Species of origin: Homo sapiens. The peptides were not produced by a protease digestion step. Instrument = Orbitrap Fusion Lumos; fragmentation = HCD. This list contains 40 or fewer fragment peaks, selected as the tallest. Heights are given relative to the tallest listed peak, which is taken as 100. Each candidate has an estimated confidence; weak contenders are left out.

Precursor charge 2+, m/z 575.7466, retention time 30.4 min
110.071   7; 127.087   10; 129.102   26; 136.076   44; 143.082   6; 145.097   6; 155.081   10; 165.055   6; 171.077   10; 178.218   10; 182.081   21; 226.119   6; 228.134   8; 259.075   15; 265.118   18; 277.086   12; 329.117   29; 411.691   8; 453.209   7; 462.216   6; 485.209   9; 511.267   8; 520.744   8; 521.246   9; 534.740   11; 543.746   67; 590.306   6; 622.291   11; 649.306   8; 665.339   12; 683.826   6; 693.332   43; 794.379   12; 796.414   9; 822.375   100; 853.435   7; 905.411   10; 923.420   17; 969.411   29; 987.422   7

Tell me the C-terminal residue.
Tyrosine, i.e. Y.

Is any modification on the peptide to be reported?
Yes. Modification list: oxidation on M8.

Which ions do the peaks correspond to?
182.08 [y1]; 329.12 [y2]; 987.42 [y8]; 521.25 [b4]; 622.29 [b5]; 693.33 [b6]; 822.38 [b7]; 411.69 [b7++]; 969.41 [b8]; 485.21 [b8++]; 265.12 [y2-CH4SO]; 923.42 [y8-CH4SO]; 905.41 [b8-CH4SO]; 665.34 [a6]; 794.38 [a7]; 543.75 [precursor-CH4SO++]; 259.08 [internal EM[Oxidation]-H2O]; 277.09 [internal EM[Oxidation]]; 136.08 [Imm-Y]

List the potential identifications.
- YSRNTAEM[Oxidation]Y: confident, 99%

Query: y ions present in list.
y1, y2 and y8.